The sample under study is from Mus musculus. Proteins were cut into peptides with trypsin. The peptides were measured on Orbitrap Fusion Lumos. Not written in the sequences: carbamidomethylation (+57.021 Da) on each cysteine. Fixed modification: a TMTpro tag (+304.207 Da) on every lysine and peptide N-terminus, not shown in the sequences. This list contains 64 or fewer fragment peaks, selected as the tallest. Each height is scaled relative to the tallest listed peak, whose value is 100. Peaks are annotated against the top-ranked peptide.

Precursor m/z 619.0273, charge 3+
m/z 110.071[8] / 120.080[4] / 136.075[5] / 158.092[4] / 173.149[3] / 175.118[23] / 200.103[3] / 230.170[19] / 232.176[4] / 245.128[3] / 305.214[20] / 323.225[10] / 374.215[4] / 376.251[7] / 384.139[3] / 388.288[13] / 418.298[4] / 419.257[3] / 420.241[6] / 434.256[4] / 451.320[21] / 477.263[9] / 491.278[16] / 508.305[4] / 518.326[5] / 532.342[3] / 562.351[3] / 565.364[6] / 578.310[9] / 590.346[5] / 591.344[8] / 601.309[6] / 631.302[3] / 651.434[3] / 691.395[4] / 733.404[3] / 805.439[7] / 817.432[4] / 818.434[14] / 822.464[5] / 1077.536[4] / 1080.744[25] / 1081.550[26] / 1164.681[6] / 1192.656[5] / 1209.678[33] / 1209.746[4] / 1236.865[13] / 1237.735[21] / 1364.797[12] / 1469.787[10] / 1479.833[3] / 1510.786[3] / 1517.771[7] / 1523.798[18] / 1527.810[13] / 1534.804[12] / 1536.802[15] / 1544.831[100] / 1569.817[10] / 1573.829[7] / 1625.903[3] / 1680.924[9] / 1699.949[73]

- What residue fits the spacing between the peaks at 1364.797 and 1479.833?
  Observed 115.036, residue mass 115.027, matched to aspartate (D).

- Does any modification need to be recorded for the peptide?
  No, none to report.

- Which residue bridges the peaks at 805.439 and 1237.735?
  Measured gap 432.296 versus residue mass 432.302: a match to lysine (K) with a TMTpro tag.

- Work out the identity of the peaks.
  - 175.118: y1
- 1237.735: b6
- 305.214: intact tag
- 491.278: b2
- 1364.797: y9
- 578.310: b3
- 805.439: b5
- 376.251: b1
- 601.309: y5-NH3
- 1164.681: y7
- 691.395: b4
- 374.215: y3
- 158.092: y1-NH3
- 1209.746: a6
- 120.080: imm F
- 1479.833: y10

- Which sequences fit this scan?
  ADSINKPFAQR
Reliability: 0.99
Alternative assignments: none

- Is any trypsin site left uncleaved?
  None present.